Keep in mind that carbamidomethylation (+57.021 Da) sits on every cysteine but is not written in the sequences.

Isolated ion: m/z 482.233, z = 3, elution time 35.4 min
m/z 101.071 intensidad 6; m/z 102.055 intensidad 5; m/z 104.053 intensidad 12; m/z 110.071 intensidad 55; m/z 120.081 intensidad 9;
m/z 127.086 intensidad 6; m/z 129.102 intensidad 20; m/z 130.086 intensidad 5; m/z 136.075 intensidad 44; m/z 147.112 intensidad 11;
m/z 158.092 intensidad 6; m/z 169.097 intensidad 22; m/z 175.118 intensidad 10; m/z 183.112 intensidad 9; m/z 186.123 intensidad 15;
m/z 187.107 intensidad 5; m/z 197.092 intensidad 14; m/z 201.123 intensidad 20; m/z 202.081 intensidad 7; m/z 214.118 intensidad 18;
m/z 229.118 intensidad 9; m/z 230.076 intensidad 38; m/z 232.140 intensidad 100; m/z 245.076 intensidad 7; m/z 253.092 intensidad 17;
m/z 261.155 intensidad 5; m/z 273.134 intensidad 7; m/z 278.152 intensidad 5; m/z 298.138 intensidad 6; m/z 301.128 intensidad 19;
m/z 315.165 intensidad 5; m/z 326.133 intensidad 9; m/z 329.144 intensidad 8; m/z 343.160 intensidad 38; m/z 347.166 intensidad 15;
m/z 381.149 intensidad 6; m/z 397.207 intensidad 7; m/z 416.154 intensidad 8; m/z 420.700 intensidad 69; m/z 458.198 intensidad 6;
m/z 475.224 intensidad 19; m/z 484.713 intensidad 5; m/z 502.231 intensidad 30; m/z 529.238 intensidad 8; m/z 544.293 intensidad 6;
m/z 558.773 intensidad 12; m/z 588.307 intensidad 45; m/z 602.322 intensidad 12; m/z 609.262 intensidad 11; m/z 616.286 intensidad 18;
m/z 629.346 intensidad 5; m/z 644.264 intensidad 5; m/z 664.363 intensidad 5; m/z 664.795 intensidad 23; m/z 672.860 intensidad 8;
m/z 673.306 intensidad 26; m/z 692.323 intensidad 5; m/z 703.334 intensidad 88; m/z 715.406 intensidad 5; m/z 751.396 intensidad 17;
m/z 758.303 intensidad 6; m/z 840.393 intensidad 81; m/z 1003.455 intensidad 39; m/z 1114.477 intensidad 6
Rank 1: VNDLYHDLQDGR [firm]
Cleavages seen: 11 of 11; Protein match: Spectrin beta chain (LOC116290061, A0A6P8HCV3); Protein positions: 113-124; Precursor neutral mass: 1443.677 Da
Assigned peaks:
imm Q: 101.07
imm H: 110.07
imm Y: 136.08
y(1)-NH3: 158.09
y(1): 175.12
a(2): 186.12
b(2)-NH3: 197.09
DL-CO internal: 201.12
ND-CO internal: 202.08
b(2): 214.12
DL internal: 229.12
ND internal: 230.08
y(2): 232.14
HD internal: 253.09
YH-CO internal: 273.13
YH internal: 301.13
b(3): 329.14
NDL internal: 343.16
y(3): 347.17
YHD internal: 416.15
y(7) 2+: 420.70
y(4)-NH3: 458.20
y(4): 475.22
y(8) 2+: 502.23
DLYH internal: 529.24
y(9) 2+: 558.77
y(5): 588.31
y(10) 2+: 616.29
y(11)-NH3 2+: 664.80
y(11) 2+: 673.31
y(6): 703.33
y(7): 840.39
y(8): 1003.46

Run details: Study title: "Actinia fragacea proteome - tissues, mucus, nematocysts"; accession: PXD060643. The analysed material came from Actinia fragacea. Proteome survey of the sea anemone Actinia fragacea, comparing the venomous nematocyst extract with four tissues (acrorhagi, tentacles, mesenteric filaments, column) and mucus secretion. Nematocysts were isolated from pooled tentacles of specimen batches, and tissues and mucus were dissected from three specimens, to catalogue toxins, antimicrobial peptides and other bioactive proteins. Enzyme: trypsin. What were the spectra measured on? Q Exactive HF.